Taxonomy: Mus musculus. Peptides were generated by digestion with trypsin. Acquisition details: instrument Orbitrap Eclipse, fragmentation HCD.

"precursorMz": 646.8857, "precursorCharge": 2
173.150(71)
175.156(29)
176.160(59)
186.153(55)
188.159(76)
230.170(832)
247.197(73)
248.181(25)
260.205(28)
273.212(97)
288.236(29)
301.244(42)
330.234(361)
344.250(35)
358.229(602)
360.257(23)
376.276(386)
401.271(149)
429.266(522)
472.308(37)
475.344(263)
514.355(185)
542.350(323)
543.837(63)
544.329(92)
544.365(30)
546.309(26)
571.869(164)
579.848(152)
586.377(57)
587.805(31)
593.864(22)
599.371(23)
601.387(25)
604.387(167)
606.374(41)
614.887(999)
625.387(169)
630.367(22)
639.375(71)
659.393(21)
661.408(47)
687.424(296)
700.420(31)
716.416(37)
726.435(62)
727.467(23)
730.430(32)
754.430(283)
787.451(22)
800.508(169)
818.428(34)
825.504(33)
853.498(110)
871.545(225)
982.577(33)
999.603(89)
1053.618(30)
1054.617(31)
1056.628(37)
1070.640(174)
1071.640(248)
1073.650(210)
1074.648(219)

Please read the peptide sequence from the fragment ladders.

The precursor sits at m/z 646.8857 with charge 2+, so the neutral mass is 1291.757 Da.

Starting from water plus a proton (19.018), the y series reads from the C-terminus:
y1 376.276: +357.258 = K(+229.16)
y2 475.344: +99.068 = V
y3 604.387: +129.043 = E
Last y ion to MH+: 688.38 = a gap of unknown composition

b ions read from the N-terminal end; the starting point is a proton (1.007):
b1 358.229: +357.222 = Q with the terminal +229.16
b2 429.266: +71.037 = A
b3 542.350: +113.084 = L/I
b5 818.428: +276.078 = perhaps E + M(+15.99) (order unknown)
Delta mass, final b ion to full peptide (MH+ minus water): 456.33 = perhaps K(+229.16) + V (order unknown)

Across the two ladders, b 542.350 to the complement of y 604.387: 147.03 = M(+15.99)

matched_peptide = (tmt)-QALM(ox)EVK(tmt); calculated_mass = 1291.758 Da. Note that the steps do not separate L from I.

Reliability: 0.99
Labelled peaks: precursor-CH4SO++ at 614.887; cleaved tag at 230.170; b1 at 358.229; b2 at 429.266; y1 at 376.276; a1 at 330.234; b3 at 542.350; y4-CH4SO at 687.424; b5-CH4SO at 754.430; y2 at 475.344; y6-CH4SO at 871.545; a3 at 514.355; b4-CH4SO at 625.387; y5-CH4SO at 800.508; y3 at 604.387; a2 at 401.271; b6-CH4SO at 853.498; y3-H2O at 586.377; b5 at 818.428